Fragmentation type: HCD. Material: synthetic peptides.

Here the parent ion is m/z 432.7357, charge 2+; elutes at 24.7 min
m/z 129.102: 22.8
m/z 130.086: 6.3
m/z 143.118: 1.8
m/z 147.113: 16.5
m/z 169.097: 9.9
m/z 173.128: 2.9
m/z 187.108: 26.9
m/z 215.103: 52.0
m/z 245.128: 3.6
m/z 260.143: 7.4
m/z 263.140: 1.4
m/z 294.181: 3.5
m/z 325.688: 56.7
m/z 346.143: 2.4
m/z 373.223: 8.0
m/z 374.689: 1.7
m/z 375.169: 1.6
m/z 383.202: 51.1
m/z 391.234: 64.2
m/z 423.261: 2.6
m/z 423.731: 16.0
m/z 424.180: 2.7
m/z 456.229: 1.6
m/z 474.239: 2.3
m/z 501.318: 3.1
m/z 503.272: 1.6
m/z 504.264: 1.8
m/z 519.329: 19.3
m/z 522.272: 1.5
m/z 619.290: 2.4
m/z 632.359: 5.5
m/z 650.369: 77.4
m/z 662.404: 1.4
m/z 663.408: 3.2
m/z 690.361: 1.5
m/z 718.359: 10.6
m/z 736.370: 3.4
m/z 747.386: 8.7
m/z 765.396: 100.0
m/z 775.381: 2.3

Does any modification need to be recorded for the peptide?
No, none.

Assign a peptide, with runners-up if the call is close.
VDMKPFK, probability 99%

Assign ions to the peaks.
y6: 765.396
y5: 650.369
y3: 391.234
y5²⁺: 325.688
b2: 215.103
y6²⁺: 383.202
a2: 187.108
y1-H2O: 129.102
y4: 519.329
y1: 147.113
precursor-H2O²⁺: 423.731
b6: 718.359
y6-H2O: 747.386
y3-H2O: 373.223
int(MK): 260.143
y1-NH3: 130.086
int(PF): 245.128
y2: 294.181
y4-H2O: 501.318
b3: 346.143
b4: 474.239
int(MKPF): 504.264
y6-NH3²⁺: 374.689
int(DMK): 375.169
b4-H2O: 456.229
a6: 690.361

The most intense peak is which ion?
At m/z 765.396 the ion is y6, which denotes the last 6 residues (DMKPFK), charge 1+.

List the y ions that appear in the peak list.
y1, y2, y3, y4, y5 and y6.

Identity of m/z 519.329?
At m/z 519.329 the ion is y4, which denotes the last 4 residues (KPFK), charge 1+.

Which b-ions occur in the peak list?
b2, b3, b4 and b6.